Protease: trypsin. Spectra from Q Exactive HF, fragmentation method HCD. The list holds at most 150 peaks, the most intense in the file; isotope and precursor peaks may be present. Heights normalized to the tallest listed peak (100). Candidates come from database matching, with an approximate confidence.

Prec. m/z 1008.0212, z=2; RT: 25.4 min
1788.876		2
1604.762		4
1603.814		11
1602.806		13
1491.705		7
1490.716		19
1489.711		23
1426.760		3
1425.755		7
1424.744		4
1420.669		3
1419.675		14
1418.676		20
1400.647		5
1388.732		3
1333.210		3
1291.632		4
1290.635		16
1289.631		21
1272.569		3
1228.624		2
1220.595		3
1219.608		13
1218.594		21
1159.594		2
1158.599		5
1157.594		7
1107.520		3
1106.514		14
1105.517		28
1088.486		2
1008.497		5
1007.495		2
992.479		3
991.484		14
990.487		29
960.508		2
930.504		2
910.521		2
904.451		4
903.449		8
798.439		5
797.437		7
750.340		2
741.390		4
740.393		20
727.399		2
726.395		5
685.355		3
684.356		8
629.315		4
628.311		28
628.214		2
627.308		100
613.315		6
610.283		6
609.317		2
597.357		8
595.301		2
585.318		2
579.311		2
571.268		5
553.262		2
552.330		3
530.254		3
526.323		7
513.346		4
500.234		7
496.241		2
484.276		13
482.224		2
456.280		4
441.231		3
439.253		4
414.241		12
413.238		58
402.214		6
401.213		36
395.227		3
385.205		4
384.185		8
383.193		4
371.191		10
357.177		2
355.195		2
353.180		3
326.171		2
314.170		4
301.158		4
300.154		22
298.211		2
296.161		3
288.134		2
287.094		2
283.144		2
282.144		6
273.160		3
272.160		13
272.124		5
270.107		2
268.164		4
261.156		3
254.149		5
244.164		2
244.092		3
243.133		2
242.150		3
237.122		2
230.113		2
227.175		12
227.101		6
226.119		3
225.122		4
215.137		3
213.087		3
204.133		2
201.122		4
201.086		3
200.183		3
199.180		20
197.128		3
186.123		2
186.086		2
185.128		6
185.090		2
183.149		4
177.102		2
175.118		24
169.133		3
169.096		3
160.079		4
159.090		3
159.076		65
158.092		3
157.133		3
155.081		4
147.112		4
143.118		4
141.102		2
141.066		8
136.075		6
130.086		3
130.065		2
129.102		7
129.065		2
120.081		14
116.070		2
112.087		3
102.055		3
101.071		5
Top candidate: IIE(cam)LAEALDSYIPEPER
Posterior probability: 0.80
Next best: (cam)-IIELAEALDSYIPEPER (confidence 0.10)
Localization is not certain.
Neutral mass: 2014.028 Da
Fragment assignments (best match):
| m/z | ion |
|---|---|
| 102.055 | Imm-E |
| 112.087 | Imm-R-17 |
| 136.075 | Imm-Y |
| 157.133 | int. LA-28 |
| 158.092 | y1-17 |
| 175.118 | y1 |
| 185.128 | int. LA |
| 199.180 | a2 |
| 200.183 | a2 M+1 |
| 201.086 | int. AE |
| 227.101 | int. PE |
| 227.175 | b2 |
| 272.124 | int. AEA |
| 272.160 | int. IE(cam)-28 |
| 282.144 | int. IE(cam)-18 |
| 296.161 | int. LAE-18 |
| 300.154 | int. IE(cam) |
| 301.158 | int. IE(cam) M+1 |
| 314.170 | int. LAE |
| 353.180 | int. E(cam)LA-18 |
| 371.191 | int. E(cam)LA |
| 384.185 | y3-17 |
| 385.205 | int. LAEA |
| 395.227 | b3-18 |
| 401.213 | y3 |
| 402.214 | y3 M+1 |
| 413.238 | b3 |
| 414.241 | b3 M+1 |
| 484.276 | int. IE(cam)LA |
| 500.234 | int. E(cam)LAE |
| 526.323 | b4 |
| 530.254 | y4 |
| 553.262 | y9^2 |
| 597.357 | b5 |
| 610.283 | y5-17 |
| 627.308 | y5 |
| 628.311 | y5 M+1 |
| 629.315 | y5 M+2 |
| 726.395 | b6 |
| 727.399 | b6 M+1 |
| 740.393 | y6 |
| 741.390 | y6 M+1 |
| 797.437 | b7 |
| 798.439 | b7 M+1 |
| 903.449 | y7 |
| 904.451 | y7 M+1 |
| 910.521 | b8 |
| 990.487 | y8 |
| 991.484 | y8 M+1 |
| 992.479 | y8 M+2 |
| 1088.486 | y9-17 |
| 1105.517 | y9 |
| 1106.514 | y9 M+1 |
| 1107.520 | y9 M+2 |
| 1218.594 | y10 |
| 1219.608 | y10 M+1 |
| 1289.631 | y11 |
| 1290.635 | y11 M+1 |
| 1291.632 | y11 M+2 |
| 1388.732 | b12 |
| 1418.676 | y12 |
| 1419.675 | y12 M+1 |
| 1420.669 | y12 M+2 |
| 1489.711 | y13 |
| 1490.716 | y13 M+1 |
| 1602.806 | y14 |
| 1603.814 | y14 M+1 |
| 1788.876 | y15 |